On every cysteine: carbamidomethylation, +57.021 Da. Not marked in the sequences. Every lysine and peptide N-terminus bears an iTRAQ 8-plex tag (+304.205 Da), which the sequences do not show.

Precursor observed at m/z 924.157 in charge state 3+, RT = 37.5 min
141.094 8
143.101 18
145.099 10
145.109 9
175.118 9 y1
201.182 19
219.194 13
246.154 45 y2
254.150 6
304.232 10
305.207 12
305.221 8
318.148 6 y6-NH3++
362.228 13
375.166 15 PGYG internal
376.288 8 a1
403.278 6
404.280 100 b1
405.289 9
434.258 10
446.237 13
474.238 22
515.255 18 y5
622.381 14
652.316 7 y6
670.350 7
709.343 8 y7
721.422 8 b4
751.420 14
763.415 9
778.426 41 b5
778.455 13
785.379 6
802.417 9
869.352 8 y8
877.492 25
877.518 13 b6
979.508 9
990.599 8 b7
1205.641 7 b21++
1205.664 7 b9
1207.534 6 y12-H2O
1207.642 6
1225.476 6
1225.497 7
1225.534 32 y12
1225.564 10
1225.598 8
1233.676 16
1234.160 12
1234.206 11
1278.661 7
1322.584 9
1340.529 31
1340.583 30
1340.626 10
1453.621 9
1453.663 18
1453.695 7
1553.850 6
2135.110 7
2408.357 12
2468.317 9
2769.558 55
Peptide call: VPGYGVITNIINGGLECGHGPDAR (confidence 99%)
Elemental formula: C113[13C]7H192N35[15N]O37S
Share of listed intensity explained: 37%
Bonds covered: 14 of 23
Neutral mass: 2769.449 Da
Order not fixed by the main ion series: P2-Y4, T8-N9, I10-N12, G13-E16, G20-P21

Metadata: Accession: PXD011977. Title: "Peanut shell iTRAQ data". The biological source of the sample is Arachis hypogaea. Proteomic identification and quantitation of peanut shells under different treatment conditions. Samples were iTRAQ-labelled, pooled into two multiplexed sets, and each set was separated into high-pH reversed-phase fractions analysed by LC-MS/MS. Experimental condition: run type: fraction series; material: shell; extract: high-pH reversed-phase peptide fraction; itraq channels: mixed treatment conditions. Peptides were generated by digestion with trypsin. Instrument used: TripleTOF 5600.